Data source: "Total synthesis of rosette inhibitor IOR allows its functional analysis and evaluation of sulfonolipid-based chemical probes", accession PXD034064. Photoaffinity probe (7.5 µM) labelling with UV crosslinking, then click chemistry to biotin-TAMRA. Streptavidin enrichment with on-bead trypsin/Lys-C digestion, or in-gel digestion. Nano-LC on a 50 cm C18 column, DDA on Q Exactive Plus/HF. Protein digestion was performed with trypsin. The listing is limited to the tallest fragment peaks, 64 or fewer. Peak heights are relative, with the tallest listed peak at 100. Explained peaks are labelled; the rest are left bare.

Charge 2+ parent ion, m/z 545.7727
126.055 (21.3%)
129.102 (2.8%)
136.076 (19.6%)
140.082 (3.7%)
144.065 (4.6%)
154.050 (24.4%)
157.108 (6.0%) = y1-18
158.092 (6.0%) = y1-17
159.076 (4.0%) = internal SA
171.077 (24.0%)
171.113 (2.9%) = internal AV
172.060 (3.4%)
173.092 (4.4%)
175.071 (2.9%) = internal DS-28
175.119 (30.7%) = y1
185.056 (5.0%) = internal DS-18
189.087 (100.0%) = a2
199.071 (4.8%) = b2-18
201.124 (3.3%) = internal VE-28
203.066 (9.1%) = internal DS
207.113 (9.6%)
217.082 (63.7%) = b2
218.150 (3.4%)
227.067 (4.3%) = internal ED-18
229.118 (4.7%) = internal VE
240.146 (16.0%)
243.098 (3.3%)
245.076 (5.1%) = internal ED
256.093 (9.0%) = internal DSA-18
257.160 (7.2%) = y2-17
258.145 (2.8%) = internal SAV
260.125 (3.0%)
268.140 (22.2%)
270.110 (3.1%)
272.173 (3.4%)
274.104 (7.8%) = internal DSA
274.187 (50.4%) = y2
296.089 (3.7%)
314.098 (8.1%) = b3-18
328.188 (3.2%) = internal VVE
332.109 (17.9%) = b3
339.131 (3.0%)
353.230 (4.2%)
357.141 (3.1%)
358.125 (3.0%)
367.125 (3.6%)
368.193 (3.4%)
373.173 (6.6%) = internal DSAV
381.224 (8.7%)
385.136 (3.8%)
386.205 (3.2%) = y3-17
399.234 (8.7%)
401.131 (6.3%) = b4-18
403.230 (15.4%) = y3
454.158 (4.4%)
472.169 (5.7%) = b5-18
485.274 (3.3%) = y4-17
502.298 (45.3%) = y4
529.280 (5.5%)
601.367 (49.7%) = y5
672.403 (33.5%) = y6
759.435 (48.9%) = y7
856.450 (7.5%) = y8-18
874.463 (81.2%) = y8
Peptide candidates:
1. SEDSAVVEVR | 0.99
Modifications: none | Calculated monoisotopic mass: 1089.5302 Da | Precursor error: +0.6 ppm | Share of listed intensity explained: 75% | Source protein: Cadherin (PTSG_06458, F2UFV3) | Protein positions: 1326-1335